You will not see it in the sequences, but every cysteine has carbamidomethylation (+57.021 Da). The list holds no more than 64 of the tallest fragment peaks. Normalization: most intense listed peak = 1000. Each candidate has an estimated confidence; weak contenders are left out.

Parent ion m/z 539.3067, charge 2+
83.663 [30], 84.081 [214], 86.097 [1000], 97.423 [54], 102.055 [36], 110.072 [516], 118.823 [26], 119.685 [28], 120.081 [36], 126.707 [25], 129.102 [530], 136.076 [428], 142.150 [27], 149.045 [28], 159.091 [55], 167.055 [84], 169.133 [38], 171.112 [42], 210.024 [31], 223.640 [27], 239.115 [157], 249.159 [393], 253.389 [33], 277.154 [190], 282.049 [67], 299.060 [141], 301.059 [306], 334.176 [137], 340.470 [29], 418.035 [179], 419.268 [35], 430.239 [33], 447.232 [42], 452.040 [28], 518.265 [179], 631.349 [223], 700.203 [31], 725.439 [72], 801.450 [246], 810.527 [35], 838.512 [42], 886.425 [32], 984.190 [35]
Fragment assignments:
- 86.097: imm. L/I
- 136.076: imm. Y
- 171.112: int(LG)
- 249.159: a2
- 277.154: b2
- 334.176: b3
- 447.232: y5
- 518.265: y6
- 631.349: y7
- 801.450: y9
Top candidate: YLGILAAGGSR
Estimated confidence: very strong, 99%
Not ruled out: none close
Elemental formula: C48H80N14O14; Calculated monoisotopic mass: 1076.5978 Da; Share of listed intensity explained: 49%; Backbone bonds with an ion: 5 of 10; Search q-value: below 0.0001; Observed mass: 1076.599 Da

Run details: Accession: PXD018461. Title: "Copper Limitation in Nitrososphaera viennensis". The sample comes from Nitrososphaera viennensis EN76. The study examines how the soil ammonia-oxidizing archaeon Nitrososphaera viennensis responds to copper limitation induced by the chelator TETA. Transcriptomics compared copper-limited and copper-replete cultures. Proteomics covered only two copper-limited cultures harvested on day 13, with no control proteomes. Experimental condition: strain: EN76; material: cells; treatment: copper limitation (TETA chelator); time: 13 days; extract: TRIzol protein extract. Digestion of the proteins employed trypsin. The instrument was Q Exactive Plus. Fragments with a clear isotope pattern were recalculated as singly charged ions.